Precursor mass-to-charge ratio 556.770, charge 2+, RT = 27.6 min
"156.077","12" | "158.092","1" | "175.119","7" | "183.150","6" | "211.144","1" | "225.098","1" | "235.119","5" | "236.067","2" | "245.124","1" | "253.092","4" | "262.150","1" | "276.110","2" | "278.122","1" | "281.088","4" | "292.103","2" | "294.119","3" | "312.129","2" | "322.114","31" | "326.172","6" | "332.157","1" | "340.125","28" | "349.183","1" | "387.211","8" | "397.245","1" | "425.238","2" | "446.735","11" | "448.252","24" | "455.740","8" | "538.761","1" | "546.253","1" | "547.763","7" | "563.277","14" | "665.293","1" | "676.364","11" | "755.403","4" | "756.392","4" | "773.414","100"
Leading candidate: SDHPIDVSSR
Confidence in the match: very strong
Formula: C45H73N15O18 | Theoretical neutral mass: 1111.5258 Da | Cleavages seen: 8 of 9 | From protein: CTP synthase (pyrG, Q9HXZ4) | Taxon: Pseudomonas aeruginosa | Residues the ladder does not order: S1-D2
Peak labels:
773.414 y7
322.114 b3-H2O
340.125 b3
448.252 y4
563.277 y5
676.364 y6
446.735 y8-H2O++
455.740 y8++
387.211 y7++
547.763 precursor-H2O++
175.119 y1
326.172 internal-PID
183.150 internal-PI-CO
235.119 internal-HP
756.392 y7-NH3
755.403 y7-H2O
253.092 internal-DH
425.238 internal-PIDV
312.129 a3
349.183 y3
332.157 y3-NH3
262.150 y2
665.293 b6
158.092 y1-NH3
211.144 internal-PI
245.124 y2-NH3
225.098 internal-DH-CO
546.253 y5-NH3

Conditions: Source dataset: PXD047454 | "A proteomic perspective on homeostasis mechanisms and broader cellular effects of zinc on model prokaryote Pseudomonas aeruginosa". Sample origin: Pseudomonas aeruginosa PAO1. Proteins were subjected to digestion with trypsin. Instrument = Q Exactive.